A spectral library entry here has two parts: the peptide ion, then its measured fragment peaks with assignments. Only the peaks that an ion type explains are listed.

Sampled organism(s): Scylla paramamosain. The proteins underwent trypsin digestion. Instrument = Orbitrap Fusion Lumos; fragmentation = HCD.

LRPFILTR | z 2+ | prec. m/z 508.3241
112.09(12.2) "Imm-R-NH3";
120.08(24.4) "Imm-F";
158.09(18.2) "y1-NH3";
175.12(70.2) "y1";
253.17(100.0) "b2-NH3";
259.14(10.6) "y2-NH3";
270.19(21.7) "b2";
358.21(25.8) "internal PFI";
389.25(7.6) "y3";
443.27(10.4) "y7-NH3^2";
486.32(6.5) "a4";
502.34(16.1) "y4";
514.31(18.8) "b4";
599.40(21.8) "a5";
627.40(17.1) "b5";
649.40(19.5) "y5";
712.49(11.0) "a6";
740.48(7.2) "b6";
746.46(81.2) "y6"
Match probability: 99%

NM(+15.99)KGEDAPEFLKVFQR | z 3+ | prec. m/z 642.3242
101.07(8.5) "Imm-Q";
102.06(13.5) "Imm-E";
112.09(10.2) "Imm-R-NH3";
120.08(100.0) "Imm-F";
158.09(14.2) "y1-NH3";
175.12(72.6) "y1";
198.09(13.6) "b2-CH4SO";
262.09(10.0) "b2";
286.15(15.1) "y2-NH3";
302.10(23.1) "internal GED";
303.18(13.9) "y2";
374.17(28.2) "internal PEF";
433.22(13.4) "y3-NH3";
450.25(35.9) "y3";
488.32(8.4) "internal FLKV";
549.31(52.7) "y4";
660.38(12.4) "y5-NH3";
677.41(55.3) "y5";
790.49(30.0) "y6";
937.56(24.1) "y7";
1066.61(12.2) "y8";
1163.66(22.4) "y9"
Match probability: 99%

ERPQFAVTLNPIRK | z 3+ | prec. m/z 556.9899
112.09(17.3) "Imm-R-NH3";
120.08(100.0) "Imm-F";
129.10(50.1) "y1-H2O";
130.09(13.4) "y1-NH3";
147.11(15.1) "y1";
269.12(32.0) "b2-NH3";
286.15(24.6) "b2";
286.19(27.8) "y2-NH3";
416.30(14.1) "y3";
496.32(30.7) "y4-NH3";
511.26(66.1) "b4";
513.35(81.7) "y4";
610.37(29.4) "y5-NH3";
627.39(58.5) "y5";
630.34(51.5) "a5";
658.33(66.7) "b5";
701.37(73.2) "a6";
729.37(77.9) "b6";
740.48(25.5) "y6";
800.44(51.4) "a7";
828.44(26.7) "b7";
841.53(36.9) "y7";
901.49(29.7) "a8";
911.47(32.0) "b8-H2O";
929.49(14.8) "b8";
940.59(13.6) "y8"
Match probability: 99%

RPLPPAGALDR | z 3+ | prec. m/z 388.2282
101.07(3.2) "internal AG-CO";
112.09(6.5) "Imm-R-NH3";
129.07(3.3) "internal AG";
141.10(4.0) "internal PA-CO";
157.11(4.3) "y1-H2O";
157.13(6.7) "internal AL-CO";
158.09(12.5) "y1-NH3";
169.10(3.4) "internal PA";
175.12(41.5) "y1";
185.13(8.2) "internal AL";
195.11(6.7) "internal PP";
200.10(3.6) "internal AGA";
201.12(3.1) "internal LD-CO";
226.12(5.4) "internal PAG";
229.12(3.1) "internal LD";
232.65(2.3) "b4^2";
237.13(3.5) "b2-NH3";
242.15(2.1) "internal GAL";
254.16(20.6) "b2";
273.12(8.4) "y2-NH3";
290.15(5.1) "y2";
297.16(4.0) "internal PAGA";
308.20(3.1) "internal PLP";
339.25(20.2) "a3";
349.23(12.0) "b3-H2O";
367.25(100.0) "b3";
386.20(2.7) "y3-NH3";
403.23(5.4) "y3";
464.30(2.7) "b4";
474.27(2.2) "y4";
531.29(12.5) "y5";
602.33(8.5) "y6";
699.38(7.1) "y7"
Match probability: 99%

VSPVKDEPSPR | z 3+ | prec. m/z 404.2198
102.06(12.2) "Imm-E";
112.09(20.7) "Imm-R-NH3";
157.11(12.6) "y1-H2O";
158.09(29.3) "y1-NH3";
159.11(39.0) "a2";
175.12(100.0) "y1";
187.11(13.8) "b2";
254.16(10.7) "y2-H2O";
255.15(47.0) "y2-NH3";
272.17(30.8) "y2";
342.18(6.8) "y3-NH3";
359.20(13.3) "y3";
438.25(8.1) "y4-H2O";
439.23(8.0) "y4-NH3";
456.26(90.2) "y4";
567.29(16.6) "y5-H2O";
585.30(38.6) "y5";
700.33(31.9) "y6";
828.42(18.8) "y7";
927.49(8.1) "y8"
Match probability: 99%

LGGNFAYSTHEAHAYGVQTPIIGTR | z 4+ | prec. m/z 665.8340
101.07(8.7) "Imm-Q";
110.07(19.9) "Imm-H";
120.08(19.0) "Imm-F";
136.08(17.4) "Imm-Y";
143.12(6.6) "a2";
158.09(6.0) "y1-NH3";
171.11(14.3) "b2";
172.07(6.1) "internal GN";
175.12(19.1) "y1";
183.15(26.2) "internal PI-CO";
209.10(5.8) "internal AH";
211.14(16.7) "internal PI";
228.13(6.7) "b3";
229.09(12.6) "internal GGN";
316.16(7.7) "y3-NH3";
319.14(5.5) "internal GNF";
328.71(9.1) "y6^2";
333.19(22.1) "y3";
338.15(4.9) "internal HEA";
342.18(5.6) "b4";
376.16(6.1) "internal GGNF";
429.24(9.7) "y4-NH3";
446.27(48.8) "y4";
559.36(24.2) "y5";
639.38(6.0) "y6-NH3";
656.41(100.0) "y6";
693.31(5.0) "b13^2";
757.46(20.1) "y7";
838.88(5.6) "b16^2";
867.50(5.6) "y8-H2O";
868.49(5.8) "y8-NH3";
885.51(13.5) "y8";
1041.60(11.9) "y10";
1204.67(10.5) "y11";
1275.70(8.3) "y12";
1412.76(5.7) "y13"
Match probability: 99%